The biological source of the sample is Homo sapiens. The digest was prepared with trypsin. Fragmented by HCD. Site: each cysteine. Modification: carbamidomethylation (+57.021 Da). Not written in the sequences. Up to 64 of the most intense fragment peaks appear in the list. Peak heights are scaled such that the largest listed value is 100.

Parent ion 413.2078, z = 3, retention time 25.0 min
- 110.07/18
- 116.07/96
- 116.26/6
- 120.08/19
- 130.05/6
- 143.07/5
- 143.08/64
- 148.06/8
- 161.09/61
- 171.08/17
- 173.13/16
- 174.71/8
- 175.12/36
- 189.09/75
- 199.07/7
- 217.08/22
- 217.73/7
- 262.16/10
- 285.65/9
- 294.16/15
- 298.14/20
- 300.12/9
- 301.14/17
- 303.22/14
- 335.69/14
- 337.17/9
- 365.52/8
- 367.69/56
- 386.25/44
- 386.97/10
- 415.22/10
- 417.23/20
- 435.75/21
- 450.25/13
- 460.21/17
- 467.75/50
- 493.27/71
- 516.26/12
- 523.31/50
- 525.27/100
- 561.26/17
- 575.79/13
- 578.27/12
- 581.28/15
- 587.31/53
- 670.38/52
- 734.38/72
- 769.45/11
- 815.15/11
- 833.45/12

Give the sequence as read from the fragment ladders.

The neutral mass of the precursor (m/z 413.2078, 3+) is 1236.602 Da.

The y series goes from the C-terminus, and its starting value is water plus a proton (19.018):
y1 175.12: +156.10 = R
y2 303.22: +128.10 = K
y3 450.25: +147.03 = M(+15.99)
y4 587.31: +137.06 = H
y5 734.38: +147.07 = F
y6 833.45: +99.07 = V
MH+ minus the last y ion: 404.16 = residues left unassigned

Sequence with mass gaps: {404.16}VFHM[+15.9949]KR.

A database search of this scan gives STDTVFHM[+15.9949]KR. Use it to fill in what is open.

404.16 Da is STDT, whose residues add up to 404.154.
Peptide mass: 1236.592 Da (calculated).

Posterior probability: 99%
Matched peaks: y8++ = 525.27, b2 = 189.09, y5 = 734.38, y8-CH4SO++ = 493.27, a2 = 161.09, y5++ = 367.69, y4 = 587.31, y5-CH4SO = 670.38, y4-CH4SO = 523.31, y7++ = 467.75, y3-CH4SO = 386.25, y1 = 175.12, internal TD = 217.08, y7-CH4SO++ = 435.75, y6++ = 417.23, imm F = 120.08, imm H = 110.07, b2-H2O = 171.08, y4++ = 294.16, y5-CH4SO++ = 335.69, y2 = 303.22, y9++ = 575.79, y3 = 450.25, y8-H2O++ = 516.26, y6 = 833.45, y6-CH4SO = 769.45, y4-CH4SO++ = 262.16, internal TD-H2O = 199.07